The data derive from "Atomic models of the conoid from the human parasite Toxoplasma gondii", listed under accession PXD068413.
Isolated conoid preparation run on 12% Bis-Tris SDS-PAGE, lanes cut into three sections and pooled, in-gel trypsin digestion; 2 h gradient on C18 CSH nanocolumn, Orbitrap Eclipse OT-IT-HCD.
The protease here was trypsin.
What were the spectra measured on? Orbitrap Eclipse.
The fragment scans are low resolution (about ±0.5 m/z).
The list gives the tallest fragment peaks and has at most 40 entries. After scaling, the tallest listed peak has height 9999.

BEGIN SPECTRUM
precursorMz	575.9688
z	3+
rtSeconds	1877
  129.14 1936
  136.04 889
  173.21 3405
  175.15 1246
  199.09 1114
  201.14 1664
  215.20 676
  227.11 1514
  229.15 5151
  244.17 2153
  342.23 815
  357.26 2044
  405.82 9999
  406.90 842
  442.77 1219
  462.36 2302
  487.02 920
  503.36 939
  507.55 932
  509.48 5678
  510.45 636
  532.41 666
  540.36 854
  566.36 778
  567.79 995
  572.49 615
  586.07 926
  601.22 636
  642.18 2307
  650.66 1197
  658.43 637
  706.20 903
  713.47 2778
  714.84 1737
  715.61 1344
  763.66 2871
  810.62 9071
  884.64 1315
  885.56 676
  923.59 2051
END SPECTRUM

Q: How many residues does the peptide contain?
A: 16 amino acid residues.

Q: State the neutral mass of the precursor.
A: Evaluating 3 × (m/z − 1.00728) gives 1724.885 Da.

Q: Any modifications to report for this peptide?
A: No, none.

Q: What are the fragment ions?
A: 244.17 [y2 +PK], 658.43 [y6], 884.64 [y8 +PE], 442.77 [y8++], 586.07 [y11++ +GTK], 650.66 [y12++ +E], 714.84 [y13++ +E], 763.66 [y14++ +P], 509.48 [y14+++], 201.14 [b2 +SI], 129.14 [y1-H2O], 227.11 [y2-NH3], 173.21 [a2], 885.56 [y8 isotope]

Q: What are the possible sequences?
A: SIPEEGTKPEAEITPK
How sure: 0.99
Next best: none

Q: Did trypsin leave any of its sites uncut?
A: No site was missed.

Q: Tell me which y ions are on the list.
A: y2, y6, y8, y11, y12, y13 and y14.

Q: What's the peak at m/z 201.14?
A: It is b2 at m/z 201.14: the first 2 residues (SI), charge 1+.